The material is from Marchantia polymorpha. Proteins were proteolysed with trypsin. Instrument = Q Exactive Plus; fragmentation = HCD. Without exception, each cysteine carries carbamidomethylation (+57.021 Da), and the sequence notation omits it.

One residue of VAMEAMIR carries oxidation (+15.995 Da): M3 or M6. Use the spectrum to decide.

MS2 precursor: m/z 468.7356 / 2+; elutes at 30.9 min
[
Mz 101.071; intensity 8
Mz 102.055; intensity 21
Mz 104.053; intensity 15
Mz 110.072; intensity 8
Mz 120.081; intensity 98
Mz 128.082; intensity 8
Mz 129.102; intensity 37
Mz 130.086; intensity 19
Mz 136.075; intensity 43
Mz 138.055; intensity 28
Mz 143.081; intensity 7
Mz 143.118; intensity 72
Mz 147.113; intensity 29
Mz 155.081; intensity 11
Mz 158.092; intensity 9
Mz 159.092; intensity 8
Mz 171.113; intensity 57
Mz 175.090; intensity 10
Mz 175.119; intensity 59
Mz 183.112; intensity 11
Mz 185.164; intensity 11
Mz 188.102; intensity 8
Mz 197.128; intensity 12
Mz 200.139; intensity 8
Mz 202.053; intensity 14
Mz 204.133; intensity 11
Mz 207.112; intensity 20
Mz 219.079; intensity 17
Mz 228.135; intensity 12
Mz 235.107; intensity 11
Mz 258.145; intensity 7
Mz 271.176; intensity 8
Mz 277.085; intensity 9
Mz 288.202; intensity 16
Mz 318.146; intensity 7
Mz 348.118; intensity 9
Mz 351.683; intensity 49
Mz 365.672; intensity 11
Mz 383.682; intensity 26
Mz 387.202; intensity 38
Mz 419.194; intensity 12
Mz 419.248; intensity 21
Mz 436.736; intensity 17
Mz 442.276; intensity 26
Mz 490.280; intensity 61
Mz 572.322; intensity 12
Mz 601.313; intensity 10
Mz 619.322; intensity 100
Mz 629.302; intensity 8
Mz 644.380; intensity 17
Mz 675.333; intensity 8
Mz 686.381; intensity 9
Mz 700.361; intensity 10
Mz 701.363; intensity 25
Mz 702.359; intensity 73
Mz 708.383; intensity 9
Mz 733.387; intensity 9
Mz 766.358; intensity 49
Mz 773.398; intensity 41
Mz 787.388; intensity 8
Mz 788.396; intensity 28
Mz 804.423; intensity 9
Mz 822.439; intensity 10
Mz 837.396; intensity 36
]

The fragment evidence, y3 at 419.248, y4 at 490.280 and y5 at 619.322, agrees with M3 but not with M6. The modified residue is M3: VAM[+15.9949]EAMIR.

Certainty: 0.99
Annotated peaks: 102.055 is imm E, 104.053 is imm M, 143.118 is a2, 158.092 is y1-NH3, 171.113 is b2, 175.119 is y1, 271.176 is y2-NH3, 288.202 is y2, 318.146 is b3, 351.683 is y6-CH4SO^2, 383.682 is y6^2, 419.248 is y3, 436.736 is precursor-CH4SO^2, 490.280 is y4, 601.313 is y5-H2O, 619.322 is y5, 702.359 is y6-CH4SO, 766.358 is y6, 773.398 is y7-CH4SO, 837.396 is y7